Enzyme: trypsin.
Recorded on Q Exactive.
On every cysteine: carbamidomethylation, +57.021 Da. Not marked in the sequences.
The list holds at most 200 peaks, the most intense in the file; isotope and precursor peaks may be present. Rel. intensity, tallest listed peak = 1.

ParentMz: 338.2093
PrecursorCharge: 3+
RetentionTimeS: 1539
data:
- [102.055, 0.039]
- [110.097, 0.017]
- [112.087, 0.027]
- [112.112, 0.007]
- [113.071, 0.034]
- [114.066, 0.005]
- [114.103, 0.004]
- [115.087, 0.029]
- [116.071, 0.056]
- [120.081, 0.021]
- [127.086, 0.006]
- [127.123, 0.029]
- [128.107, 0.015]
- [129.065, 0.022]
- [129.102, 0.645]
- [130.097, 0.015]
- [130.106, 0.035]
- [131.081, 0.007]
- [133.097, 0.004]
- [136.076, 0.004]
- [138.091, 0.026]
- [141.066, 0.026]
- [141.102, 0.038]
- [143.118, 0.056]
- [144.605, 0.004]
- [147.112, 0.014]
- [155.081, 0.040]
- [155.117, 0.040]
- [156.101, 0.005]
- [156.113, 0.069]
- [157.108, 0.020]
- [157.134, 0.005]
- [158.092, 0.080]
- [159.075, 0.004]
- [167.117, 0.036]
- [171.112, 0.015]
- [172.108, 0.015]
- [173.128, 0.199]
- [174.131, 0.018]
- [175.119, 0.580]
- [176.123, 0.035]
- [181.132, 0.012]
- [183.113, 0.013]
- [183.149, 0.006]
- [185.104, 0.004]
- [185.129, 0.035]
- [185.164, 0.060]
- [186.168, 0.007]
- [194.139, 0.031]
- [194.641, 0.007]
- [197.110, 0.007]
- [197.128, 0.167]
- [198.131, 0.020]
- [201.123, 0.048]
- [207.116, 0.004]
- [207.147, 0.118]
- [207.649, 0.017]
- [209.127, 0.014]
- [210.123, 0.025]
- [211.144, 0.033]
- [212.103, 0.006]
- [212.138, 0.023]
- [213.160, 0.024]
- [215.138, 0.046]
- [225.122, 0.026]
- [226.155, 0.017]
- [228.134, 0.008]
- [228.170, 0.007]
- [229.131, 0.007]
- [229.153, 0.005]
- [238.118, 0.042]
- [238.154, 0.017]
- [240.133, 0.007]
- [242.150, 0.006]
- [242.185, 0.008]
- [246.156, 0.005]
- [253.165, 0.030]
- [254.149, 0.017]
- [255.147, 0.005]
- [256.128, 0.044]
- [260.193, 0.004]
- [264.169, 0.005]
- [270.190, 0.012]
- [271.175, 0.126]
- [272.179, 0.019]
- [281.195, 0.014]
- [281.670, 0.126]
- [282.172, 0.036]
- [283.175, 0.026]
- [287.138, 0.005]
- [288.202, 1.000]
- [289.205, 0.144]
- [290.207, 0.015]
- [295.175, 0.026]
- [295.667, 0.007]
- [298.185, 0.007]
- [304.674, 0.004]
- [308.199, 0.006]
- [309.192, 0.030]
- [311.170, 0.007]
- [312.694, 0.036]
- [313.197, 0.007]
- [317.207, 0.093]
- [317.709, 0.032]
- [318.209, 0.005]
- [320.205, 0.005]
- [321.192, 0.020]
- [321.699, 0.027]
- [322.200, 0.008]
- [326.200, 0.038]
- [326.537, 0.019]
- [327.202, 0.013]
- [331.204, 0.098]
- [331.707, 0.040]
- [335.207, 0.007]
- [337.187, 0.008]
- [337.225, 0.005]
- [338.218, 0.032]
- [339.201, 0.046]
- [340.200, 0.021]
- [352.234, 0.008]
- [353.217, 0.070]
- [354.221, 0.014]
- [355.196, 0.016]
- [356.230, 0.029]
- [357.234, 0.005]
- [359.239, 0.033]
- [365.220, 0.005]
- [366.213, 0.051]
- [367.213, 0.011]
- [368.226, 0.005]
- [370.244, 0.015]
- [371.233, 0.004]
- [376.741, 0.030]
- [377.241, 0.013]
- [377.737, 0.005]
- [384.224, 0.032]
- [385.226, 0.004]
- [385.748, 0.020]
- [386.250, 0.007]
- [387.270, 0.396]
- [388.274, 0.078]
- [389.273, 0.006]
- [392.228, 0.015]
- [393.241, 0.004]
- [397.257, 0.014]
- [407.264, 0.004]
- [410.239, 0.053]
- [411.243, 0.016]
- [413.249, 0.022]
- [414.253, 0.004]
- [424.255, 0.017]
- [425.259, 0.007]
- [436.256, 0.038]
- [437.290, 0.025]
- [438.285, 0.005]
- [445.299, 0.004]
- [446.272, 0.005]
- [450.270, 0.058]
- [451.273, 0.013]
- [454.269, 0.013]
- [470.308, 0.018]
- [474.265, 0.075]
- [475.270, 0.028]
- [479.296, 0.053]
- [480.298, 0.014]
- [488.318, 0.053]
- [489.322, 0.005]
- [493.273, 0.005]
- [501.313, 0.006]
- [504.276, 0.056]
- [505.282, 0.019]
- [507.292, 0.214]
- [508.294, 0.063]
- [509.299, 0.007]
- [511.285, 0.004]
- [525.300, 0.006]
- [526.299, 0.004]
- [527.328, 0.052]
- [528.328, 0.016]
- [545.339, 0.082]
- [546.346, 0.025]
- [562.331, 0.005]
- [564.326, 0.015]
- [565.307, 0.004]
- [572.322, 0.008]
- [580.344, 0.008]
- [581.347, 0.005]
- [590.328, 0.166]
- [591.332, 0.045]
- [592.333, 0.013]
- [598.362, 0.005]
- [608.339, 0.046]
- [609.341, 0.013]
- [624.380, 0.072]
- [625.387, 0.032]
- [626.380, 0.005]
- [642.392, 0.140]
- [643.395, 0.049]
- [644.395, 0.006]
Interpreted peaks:
- 175.12: y1
- 288.20: y2
- 144.61: y2(2+)
- 387.27: y3
- 194.14: y3(2+)
- 488.32: y4
- 545.34: y5
- 642.39: y6
- 321.70: y6(2+)
- 385.75: y7(2+)
- 525.30: b5
- 157.11: y1-18
- 158.09: y1-17
- 270.19: y2-18
- 271.18: y2-17
- 370.24: y3-17
- 470.31: y4-18
- 527.33: y5-18
- 264.17: y5-18(2+)
- 624.38: y6-18
- 312.69: y6-18(2+)
- 376.74: y7-18(2+)
- 225.12: b2-18
- 353.22: b3-18
- 450.27: b4-18
- 507.29: b5-18
- 254.15: b5-18(2+)
- 608.34: b6-18
- 304.67: b6-18(2+)
- 102.06: a1
- 215.14: a2
- 127.09: int(PG-28)
- 131.08: int(GT-28)
- 141.07: int(GT-18)
- 155.08: int(PG)
- 159.08: int(GT)
- 173.13: int(TV-28)
- 183.11: int(TV-18)
- 185.16: int(VI-28)
- 201.12: int(TV)
- 213.16: int(VI)
- 226.16: int(KP)
- 238.12: int(PGT-18)
- 242.19: int(LK)
- 256.13: int(PGT)
- 283.18: int(KPG)
- 355.20: int(PGTV)
- 384.22: int(KPGT)
- 112.09: immonium R-17
- 174.13: int(TV-28)+i
- 176.12: y1+i
- 186.17: int(VI-28)+i
- 194.64: y3(2+)+i
- 272.18: y2-17+i
- 289.21: y2+i
- 290.21: y2+2i
- 313.20: y6-18(2+)+i
- 322.20: y6(2+)+i
- 354.22: b3-18+i
- 377.24: y7-18(2+)+i
- 385.23: int(KPGT)+i
- 386.25: y7(2+)+i
- 388.27: y3+i
- 451.27: b4-18+i
- 489.32: y4+i
- 508.29: b5-18+i
- 509.30: b5-18+2i
- 526.30: b5+i
- 528.33: y5-18+i
- 546.35: y5+i
- 609.34: b6-18+i
- 625.39: y6-18+i
- 643.40: y6+i
- 644.40: y6+2i
Proposed sequence: ELKPGTVIR
Confidence in the match: 99%
Next best: none found
Mods: none
Monoisotopic mass: 1011.6077 Da
Error: -1.6 ppm
Matched intensity: 56%
Backbone bonds with an ion: 7 of 8